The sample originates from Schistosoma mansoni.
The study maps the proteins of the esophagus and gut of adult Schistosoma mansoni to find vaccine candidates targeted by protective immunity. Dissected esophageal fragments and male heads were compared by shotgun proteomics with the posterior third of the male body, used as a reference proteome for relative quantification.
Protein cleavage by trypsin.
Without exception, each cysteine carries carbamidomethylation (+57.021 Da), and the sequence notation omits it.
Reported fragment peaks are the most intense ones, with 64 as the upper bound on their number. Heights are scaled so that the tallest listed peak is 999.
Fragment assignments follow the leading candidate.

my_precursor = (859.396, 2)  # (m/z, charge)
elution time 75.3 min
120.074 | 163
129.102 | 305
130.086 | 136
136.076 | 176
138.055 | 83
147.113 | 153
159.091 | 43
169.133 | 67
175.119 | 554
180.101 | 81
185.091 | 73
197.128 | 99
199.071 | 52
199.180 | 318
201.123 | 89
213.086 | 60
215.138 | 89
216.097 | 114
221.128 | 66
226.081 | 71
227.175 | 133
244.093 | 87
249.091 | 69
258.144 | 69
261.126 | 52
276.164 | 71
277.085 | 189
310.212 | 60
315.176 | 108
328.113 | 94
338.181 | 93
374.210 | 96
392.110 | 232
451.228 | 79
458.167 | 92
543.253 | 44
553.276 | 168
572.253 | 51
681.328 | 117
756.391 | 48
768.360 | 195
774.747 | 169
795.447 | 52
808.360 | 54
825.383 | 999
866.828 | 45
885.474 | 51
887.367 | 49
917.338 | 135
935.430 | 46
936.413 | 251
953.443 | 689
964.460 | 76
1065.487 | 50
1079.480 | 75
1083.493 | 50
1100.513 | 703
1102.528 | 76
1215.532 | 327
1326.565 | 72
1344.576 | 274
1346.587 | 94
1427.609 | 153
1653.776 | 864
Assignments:
| m/z | ion |
|---|---|
| 136.076 | immonium Y |
| 175.119 | y1 |
| 199.180 | a2 |
| 216.097 | int SQ |
| 227.175 | b2 |
| 249.091 | int M(ox)E-28 |
| 261.126 | int LM(ox) |
| 277.085 | int M(ox)E |
| 310.212 | b3-64 |
| 338.181 | y2 |
| 374.210 | b3 |
| 392.110 | int M(ox)ED |
| 553.276 | y4 |
| 681.328 | y5 |
| 768.360 | y6 |
| 808.360 | y7-17 |
| 825.383 | y7 |
| 935.430 | y8-18 |
| 936.413 | y8-17 |
| 953.443 | y8 |
| 1083.493 | y9-17 |
| 1100.513 | y9 |
| 1215.532 | y10 |
| 1326.565 | y11-18 |
| 1344.576 | y11 |
| 1427.609 | y12-64 |
Proposed peptide: LLM(ox)EDFQGSQSQYR, probability 99%
Modified residues: oxidation on M3
Bonds covered: 11 of 13
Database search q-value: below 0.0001
Observed mass: 1716.777 Da